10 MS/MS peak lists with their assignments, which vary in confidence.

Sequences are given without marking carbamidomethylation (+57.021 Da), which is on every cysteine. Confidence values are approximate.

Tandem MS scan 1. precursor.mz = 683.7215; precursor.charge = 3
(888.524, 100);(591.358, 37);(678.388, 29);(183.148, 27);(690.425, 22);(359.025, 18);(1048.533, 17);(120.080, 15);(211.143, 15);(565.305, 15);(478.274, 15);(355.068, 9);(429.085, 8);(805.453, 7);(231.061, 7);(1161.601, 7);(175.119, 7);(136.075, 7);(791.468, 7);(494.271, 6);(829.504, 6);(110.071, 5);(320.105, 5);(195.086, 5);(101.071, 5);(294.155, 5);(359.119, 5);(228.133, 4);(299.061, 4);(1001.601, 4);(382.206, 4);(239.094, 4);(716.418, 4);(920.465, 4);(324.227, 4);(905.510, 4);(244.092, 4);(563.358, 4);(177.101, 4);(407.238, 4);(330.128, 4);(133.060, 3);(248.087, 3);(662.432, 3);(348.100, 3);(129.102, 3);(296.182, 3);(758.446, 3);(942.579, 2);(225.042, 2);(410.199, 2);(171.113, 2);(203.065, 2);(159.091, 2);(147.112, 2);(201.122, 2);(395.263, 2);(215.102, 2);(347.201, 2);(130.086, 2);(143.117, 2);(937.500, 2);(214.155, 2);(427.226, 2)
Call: HGVLALVDDQLPIIAFATR
Posterior probability: 0.99
Other contenders: none found
Monoisotopic mass: 2048.1419 Da; Error: +0.4 ppm
Interpreted peaks:
  888.524 y8
  591.358 b6
  678.388 y6
  183.148 LP-CO internal
  690.425 b7
  1048.533 b10
  120.080 Imm-F
  211.143 LP internal
  565.305 y5
  478.274 b5
  805.453 b8
  231.061 DD internal
  175.119 y1
  791.468 y7
  494.271 y4
  110.071 Imm-H
  195.086 b2
  101.071 Imm-Q
  294.155 b3
  359.119 DDQ internal
  1001.601 y9
  324.227 LPI internal
  244.092 DQ internal
  407.238 b4
  330.128 VDD internal
  662.432 a7
  296.182 b6 2+
  203.065 DD-CO internal
  395.263 PIIA internal
  215.102 VD internal
  347.201 y3

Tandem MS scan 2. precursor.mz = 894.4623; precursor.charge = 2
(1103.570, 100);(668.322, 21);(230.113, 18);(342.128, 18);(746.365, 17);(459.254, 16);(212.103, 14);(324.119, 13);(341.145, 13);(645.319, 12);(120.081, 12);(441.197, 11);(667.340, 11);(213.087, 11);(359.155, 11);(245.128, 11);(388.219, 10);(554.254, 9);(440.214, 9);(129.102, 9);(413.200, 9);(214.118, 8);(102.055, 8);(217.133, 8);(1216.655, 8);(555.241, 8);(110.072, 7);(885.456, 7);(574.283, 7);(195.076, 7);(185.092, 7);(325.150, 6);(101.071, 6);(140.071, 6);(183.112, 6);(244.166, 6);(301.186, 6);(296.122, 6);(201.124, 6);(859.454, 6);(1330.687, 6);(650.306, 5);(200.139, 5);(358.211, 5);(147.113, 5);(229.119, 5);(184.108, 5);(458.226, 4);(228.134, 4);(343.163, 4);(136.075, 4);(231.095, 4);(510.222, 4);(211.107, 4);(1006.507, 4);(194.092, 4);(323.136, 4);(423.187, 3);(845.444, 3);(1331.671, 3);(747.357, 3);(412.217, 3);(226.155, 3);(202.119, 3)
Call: QTEVNLPFITADASGPK
Posterior probability: 0.99
Other contenders: none found
Monoisotopic mass: 1786.9101 Da; Error: -0.0 ppm
Interpreted peaks:
  1103.570 y11
  668.322 b6-NH3
  230.113 b2
  342.128 b3-NH3
  746.365 y8
  459.254 y5
  212.103 b2-H2O
  341.145 b3-H2O
  645.319 y7
  120.081 Imm-F
  441.197 b4-NH3
  667.340 b6-H2O
  213.087 b2-NH3
  359.155 b3
  245.128 PF internal
  388.219 y4
  554.254 b5-H2O
  440.214 b4-H2O
  129.102 y1-H2O
  214.118 VN internal
  102.055 Imm-E
  217.133 PF-CO internal
  1216.655 y12
  555.241 b5-NH3
  885.456 precursor-H2O 2+
  574.283 y6
  325.150 EVN-H2O internal
  101.071 a1
  244.166 y2
  301.186 y3
  201.124 EV-CO internal
  859.454 y9
  1330.687 y13
  200.139 NL-CO internal
  358.211 LPF internal
  147.113 y1
  229.119 EV internal
  458.226 b4
  228.134 NL internal
  343.163 EVN internal
  231.095 TE internal
  211.107 EV-H2O internal
  226.155 y2-H2O
  202.119 a2

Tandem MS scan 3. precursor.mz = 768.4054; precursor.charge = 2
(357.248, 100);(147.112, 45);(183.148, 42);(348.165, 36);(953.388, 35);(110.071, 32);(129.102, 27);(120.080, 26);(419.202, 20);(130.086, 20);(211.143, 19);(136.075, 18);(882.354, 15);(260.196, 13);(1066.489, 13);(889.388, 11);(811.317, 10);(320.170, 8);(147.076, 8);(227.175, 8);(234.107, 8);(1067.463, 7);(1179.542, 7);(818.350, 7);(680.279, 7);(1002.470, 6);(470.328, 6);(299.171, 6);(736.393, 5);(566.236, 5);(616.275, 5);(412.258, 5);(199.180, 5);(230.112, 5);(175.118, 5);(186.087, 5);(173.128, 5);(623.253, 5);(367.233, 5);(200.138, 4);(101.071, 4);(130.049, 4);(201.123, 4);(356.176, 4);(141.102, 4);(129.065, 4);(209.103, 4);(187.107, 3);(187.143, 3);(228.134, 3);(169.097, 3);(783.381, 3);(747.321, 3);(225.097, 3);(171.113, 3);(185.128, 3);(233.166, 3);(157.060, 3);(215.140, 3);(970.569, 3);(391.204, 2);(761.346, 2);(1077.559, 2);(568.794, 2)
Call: (-17.03)-QVHAM(+15.99)GGMAALIPIK
Posterior probability: 0.99
Other contenders: none found
Monoisotopic mass: 1534.8000 Da; Error: -2.4 ppm
Interpreted peaks:
  357.248 y3
  147.112 y1
  183.148 IP-CO internal
  348.165 b3
  953.388 b10
  110.071 Imm-H
  129.102 y1-H2O
  419.202 b4
  130.086 y1-NH3
  211.143 IP internal
  882.354 b9
  260.196 y2
  1066.489 b11
  889.388 b10-CH4SO
  811.317 b8
  320.170 a3
  227.175 LI internal
  1179.542 b12
  680.279 b7
  1002.470 b11-CH4SO
  470.328 y4
  566.236 b5
  199.180 LI-CO internal
  623.253 b6
  101.071 Imm-Q
  209.103 HA internal
  747.321 b8-CH4SO
  185.128 AL internal
  970.569 y10
  391.204 a4

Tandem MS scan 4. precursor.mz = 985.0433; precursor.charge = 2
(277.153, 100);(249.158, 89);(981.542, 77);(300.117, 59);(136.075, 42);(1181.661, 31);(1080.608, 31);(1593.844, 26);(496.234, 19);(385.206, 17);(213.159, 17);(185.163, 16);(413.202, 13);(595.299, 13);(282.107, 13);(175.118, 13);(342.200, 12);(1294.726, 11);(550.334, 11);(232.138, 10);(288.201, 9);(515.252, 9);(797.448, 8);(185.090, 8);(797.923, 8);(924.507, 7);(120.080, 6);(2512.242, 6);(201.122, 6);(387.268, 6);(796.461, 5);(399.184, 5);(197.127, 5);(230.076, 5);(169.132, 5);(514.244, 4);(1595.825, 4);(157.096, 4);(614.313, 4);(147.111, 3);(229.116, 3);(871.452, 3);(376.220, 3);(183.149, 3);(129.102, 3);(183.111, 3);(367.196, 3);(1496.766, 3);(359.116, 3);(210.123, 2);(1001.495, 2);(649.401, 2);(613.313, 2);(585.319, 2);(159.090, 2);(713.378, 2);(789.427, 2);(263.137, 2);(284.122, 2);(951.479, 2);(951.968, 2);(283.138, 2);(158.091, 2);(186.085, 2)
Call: YLVPSDLTVGQFVYVIR
Posterior probability: 0.99
Other contenders: none found
Monoisotopic mass: 1968.0720 Da; Error: -0.0 ppm
Interpreted peaks:
  277.153 b2
  249.158 a2
  981.542 y8
  300.117 PSD internal
  136.075 Imm-Y
  1181.661 y10
  1080.608 y9
  1593.844 y14
  213.159 LV internal
  185.163 LV-CO internal
  413.202 PSDL internal
  282.107 PSD-H2O internal
  175.118 y1
  1294.726 y11
  550.334 y4
  288.201 y2
  185.090 PS internal
  924.507 y7
  120.080 Imm-F
  201.122 TV internal
  387.268 y3
  796.461 y6
  399.184 VPSD internal
  197.127 VP internal
  169.132 VP-CO internal
  514.244 PSDLT internal
  157.096 VG internal
  229.116 DL internal
  871.452 b8-H2O
  376.220 b3
  129.102 VG-CO internal
  183.111 TV-H2O internal
  649.401 y5
  613.313 PSDLTV internal
  263.137 VY internal
  158.091 y1-NH3
  186.085 GQ internal

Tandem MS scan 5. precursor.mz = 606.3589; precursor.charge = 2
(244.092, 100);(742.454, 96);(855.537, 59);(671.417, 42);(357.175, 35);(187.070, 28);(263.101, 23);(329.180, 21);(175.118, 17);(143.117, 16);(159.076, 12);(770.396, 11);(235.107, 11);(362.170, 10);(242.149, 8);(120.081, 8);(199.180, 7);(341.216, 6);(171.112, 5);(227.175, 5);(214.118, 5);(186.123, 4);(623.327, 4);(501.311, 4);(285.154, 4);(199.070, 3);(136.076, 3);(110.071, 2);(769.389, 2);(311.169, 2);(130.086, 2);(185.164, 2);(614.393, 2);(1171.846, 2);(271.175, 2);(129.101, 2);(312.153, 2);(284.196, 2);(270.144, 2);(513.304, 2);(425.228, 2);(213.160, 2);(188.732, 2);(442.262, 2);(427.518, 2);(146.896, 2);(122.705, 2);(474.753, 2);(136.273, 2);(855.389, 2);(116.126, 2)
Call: DAGLIAGLNVLR
Posterior probability: 0.99
Other contenders: none found
Monoisotopic mass: 1210.7034 Da; Error: -0.1 ppm
Interpreted peaks:
  244.092 b3
  742.454 y7
  855.537 y8
  671.417 y6
  357.175 b4
  187.070 b2
  329.180 a4
  175.118 y1
  143.117 GL-CO internal
  159.076 a2
  242.149 AGL internal
  199.180 LI-CO internal
  171.112 GL internal
  227.175 LI internal
  214.118 NV internal
  186.123 NV-CO internal
  501.311 y4
  285.154 GLN internal
  185.164 VL-CO internal
  614.393 y5
  271.175 y2-NH3
  284.196 GLI internal
  213.160 VL internal

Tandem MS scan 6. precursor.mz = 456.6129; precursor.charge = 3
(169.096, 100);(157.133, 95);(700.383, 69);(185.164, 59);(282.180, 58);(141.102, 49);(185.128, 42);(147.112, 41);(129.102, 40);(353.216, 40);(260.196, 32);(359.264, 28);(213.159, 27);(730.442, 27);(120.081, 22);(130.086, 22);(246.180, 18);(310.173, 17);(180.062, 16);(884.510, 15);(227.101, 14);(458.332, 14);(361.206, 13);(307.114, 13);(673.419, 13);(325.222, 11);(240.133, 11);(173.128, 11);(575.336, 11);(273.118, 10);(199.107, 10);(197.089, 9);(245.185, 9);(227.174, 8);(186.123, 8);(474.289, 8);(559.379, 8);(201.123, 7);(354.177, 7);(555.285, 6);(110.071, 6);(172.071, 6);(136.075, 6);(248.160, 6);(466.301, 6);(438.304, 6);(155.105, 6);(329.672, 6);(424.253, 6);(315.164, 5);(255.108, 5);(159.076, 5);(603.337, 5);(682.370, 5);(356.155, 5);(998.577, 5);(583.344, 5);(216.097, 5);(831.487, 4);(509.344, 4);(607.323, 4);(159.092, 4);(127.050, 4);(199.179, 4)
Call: IAPALATGNTVVLK
Posterior probability: 0.65
Other contenders: IAPALATGNTVVIK (prob. 0.30)
Interpreted peaks (top candidate):
  157.133 a2
  282.180 b3
  185.128 b2
  147.112 y1
  129.102 y1-H2O
  353.216 b4
  260.196 y2
  359.264 y3
  730.442 y7
  130.086 y1-NH3
  884.510 y9-H2O
  458.332 y4
  673.419 y6
  325.222 a4
  240.133 APA internal
  273.118 TGN internal
  559.379 y5
  466.301 b5
  438.304 a5
  315.164 NTV internal
  255.108 TGN-H2O internal
  998.577 y10-NH3
  583.344 y12-H2O 2+
  831.487 y8

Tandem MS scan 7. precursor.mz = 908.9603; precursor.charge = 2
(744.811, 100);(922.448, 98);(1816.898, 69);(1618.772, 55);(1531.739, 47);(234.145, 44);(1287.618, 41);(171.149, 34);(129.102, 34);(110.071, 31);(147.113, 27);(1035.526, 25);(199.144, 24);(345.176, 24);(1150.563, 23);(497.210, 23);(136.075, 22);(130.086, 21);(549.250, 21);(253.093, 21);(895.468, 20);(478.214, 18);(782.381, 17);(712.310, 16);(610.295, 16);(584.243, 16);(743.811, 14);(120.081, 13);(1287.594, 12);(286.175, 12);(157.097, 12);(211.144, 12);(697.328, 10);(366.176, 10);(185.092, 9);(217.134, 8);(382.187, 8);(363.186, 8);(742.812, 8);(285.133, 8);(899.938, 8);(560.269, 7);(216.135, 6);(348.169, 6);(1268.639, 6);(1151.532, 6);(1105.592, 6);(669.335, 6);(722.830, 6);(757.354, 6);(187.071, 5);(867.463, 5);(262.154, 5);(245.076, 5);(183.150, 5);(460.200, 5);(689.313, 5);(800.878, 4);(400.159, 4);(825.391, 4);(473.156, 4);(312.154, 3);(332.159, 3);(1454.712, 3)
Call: VVSPFHDIPLYADESK
Posterior probability: 0.99
Other contenders: none found
Monoisotopic mass: 1815.9043 Da; Error: +1.0 ppm
Interpreted peaks:
  922.448 y8
  1816.898 precursor
  1618.772 y14
  1531.739 y13
  234.145 y2
  1287.618 y11
  171.149 a2
  129.102 y1-H2O
  110.071 Imm-H
  147.113 y1
  1035.526 y9
  199.144 b2
  345.176 y3-H2O
  1150.563 y10
  497.210 PFHD internal
  136.075 Imm-Y
  130.086 y1-NH3
  549.250 y5
  253.093 HD internal
  895.468 b8
  478.214 y4
  782.381 b7
  712.310 y6
  610.295 PFHDI internal
  120.081 Imm-F
  286.175 b3
  157.097 SP-CO internal
  211.144 IP internal
  366.176 HDI internal
  185.092 SP internal
  382.187 PFH internal
  363.186 y3
  285.133 FH internal
  560.269 PLYAD internal
  216.135 y2-H2O
  1105.592 b10
  187.071 AD internal
  245.076 DE internal
  183.150 IP-CO internal
  460.200 y4-H2O
  689.313 PLYADE internal
  800.878 y14-H2O 2+
  400.159 FHD internal
  825.391 y7
  332.159 SPF internal
  1454.712 b13

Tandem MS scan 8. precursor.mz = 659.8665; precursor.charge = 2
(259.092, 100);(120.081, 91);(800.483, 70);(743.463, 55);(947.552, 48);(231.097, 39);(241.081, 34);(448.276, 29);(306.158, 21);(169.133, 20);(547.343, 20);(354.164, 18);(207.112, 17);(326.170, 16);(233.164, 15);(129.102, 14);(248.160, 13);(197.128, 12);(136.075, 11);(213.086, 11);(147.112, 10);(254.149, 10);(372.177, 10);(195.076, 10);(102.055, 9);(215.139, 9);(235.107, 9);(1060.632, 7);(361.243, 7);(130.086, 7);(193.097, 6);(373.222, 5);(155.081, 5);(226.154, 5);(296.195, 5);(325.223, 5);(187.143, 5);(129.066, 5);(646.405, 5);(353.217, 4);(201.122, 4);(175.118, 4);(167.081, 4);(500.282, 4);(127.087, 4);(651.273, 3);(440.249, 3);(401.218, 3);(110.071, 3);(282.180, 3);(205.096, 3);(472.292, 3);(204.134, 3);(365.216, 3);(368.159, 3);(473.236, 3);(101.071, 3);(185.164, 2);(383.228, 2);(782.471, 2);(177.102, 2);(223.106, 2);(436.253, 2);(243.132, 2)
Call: EEIFGPVVSLTK
Posterior probability: 0.95
Other contenders: none found
Monoisotopic mass: 1317.7180 Da; Error: +0.3 ppm
Interpreted peaks:
  259.092 b2
  120.081 Imm-F
  800.483 y8
  743.463 y7
  947.552 y9
  231.097 a2
  241.081 b2-H2O
  448.276 y4
  169.133 PV-CO internal
  547.343 y5
  354.164 b3-H2O
  129.102 y1-H2O
  248.160 y2
  197.128 PV internal
  147.112 y1
  254.149 GPV internal
  372.177 b3
  102.055 a1
  215.139 LT internal
  1060.632 y10
  361.243 y3
  130.086 y1-NH3
  155.081 GP internal
  296.195 PVV internal
  187.143 LT-CO internal
  646.405 y6
  353.217 GPVV internal
  201.122 SL internal
  127.087 GP-CO internal
  401.218 FGPV internal
  205.096 FG internal
  383.228 PVVS internal
  782.471 y8-H2O
  177.102 FG-CO internal
  243.132 EI internal

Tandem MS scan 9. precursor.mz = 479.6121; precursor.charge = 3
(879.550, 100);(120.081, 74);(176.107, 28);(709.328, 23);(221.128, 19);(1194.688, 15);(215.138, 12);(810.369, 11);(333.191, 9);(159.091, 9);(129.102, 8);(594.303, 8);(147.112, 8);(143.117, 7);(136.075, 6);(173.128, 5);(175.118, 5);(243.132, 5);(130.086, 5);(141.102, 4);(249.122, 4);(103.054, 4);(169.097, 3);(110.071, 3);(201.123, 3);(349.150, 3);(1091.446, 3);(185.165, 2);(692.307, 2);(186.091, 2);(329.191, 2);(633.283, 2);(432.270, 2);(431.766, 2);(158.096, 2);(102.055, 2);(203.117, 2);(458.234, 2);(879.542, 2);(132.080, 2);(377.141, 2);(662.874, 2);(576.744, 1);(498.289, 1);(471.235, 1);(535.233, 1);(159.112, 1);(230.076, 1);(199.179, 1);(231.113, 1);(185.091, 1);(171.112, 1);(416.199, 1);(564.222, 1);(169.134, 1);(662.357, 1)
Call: no peptide assigned

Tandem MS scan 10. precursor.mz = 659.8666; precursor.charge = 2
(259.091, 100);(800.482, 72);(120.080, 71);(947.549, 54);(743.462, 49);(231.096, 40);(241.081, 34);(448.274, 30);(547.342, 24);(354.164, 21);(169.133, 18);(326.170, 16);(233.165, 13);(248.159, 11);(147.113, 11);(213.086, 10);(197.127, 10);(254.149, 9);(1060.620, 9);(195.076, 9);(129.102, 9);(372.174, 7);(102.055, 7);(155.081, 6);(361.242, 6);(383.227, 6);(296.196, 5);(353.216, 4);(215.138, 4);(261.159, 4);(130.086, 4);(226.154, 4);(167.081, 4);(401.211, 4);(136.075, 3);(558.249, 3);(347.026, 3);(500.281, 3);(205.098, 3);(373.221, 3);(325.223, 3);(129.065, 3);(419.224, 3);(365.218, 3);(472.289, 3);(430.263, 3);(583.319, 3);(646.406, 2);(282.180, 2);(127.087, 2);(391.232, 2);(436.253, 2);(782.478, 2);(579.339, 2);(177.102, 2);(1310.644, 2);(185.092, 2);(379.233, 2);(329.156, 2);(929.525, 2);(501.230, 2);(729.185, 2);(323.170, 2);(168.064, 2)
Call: EEIFGPVVSLTK
Posterior probability: 0.95
Other contenders: none found
Monoisotopic mass: 1317.7180 Da; Error: +0.5 ppm
Interpreted peaks:
  259.091 b2
  800.482 y8
  120.080 Imm-F
  947.549 y9
  743.462 y7
  231.096 a2
  241.081 b2-H2O
  448.274 y4
  547.342 y5
  354.164 b3-H2O
  169.133 PV-CO internal
  233.165 IF-CO internal
  248.159 y2
  147.113 y1
  197.127 PV internal
  254.149 GPV internal
  129.102 y1-H2O
  372.174 b3
  102.055 a1
  155.081 GP internal
  361.242 y3
  383.227 PVVS internal
  296.196 PVV internal
  353.216 GPVV internal
  215.138 LT internal
  261.159 IF internal
  130.086 y1-NH3
  558.249 b5-H2O
  205.098 FG internal
  430.263 y4-H2O
  646.406 y6
  127.087 GP-CO internal
  782.478 y8-H2O
  177.102 FG-CO internal
  501.230 b4-H2O

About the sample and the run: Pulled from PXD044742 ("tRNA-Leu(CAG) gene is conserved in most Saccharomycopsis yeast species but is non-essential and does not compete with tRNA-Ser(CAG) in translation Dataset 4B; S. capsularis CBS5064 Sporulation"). The sample was taken from Saccharomycopsis capsularis. The study asks whether the conserved tRNA-Leu(CAG) gene of Saccharomycopsis yeasts causes CUG codons to be read as leucine as well as serine, particularly in meiosis and sporulation genes. This dataset holds shotgun proteomics of sporulating Saccharomycopsis capsularis strain CBS 5064 cultures, searched for CUG-site amino acid identity. Cleavage enzyme: trypsin. What were the spectra measured on? Q Exactive. Where isotope peaks gave a fragment's charge, it was converted to its singly charged m/z.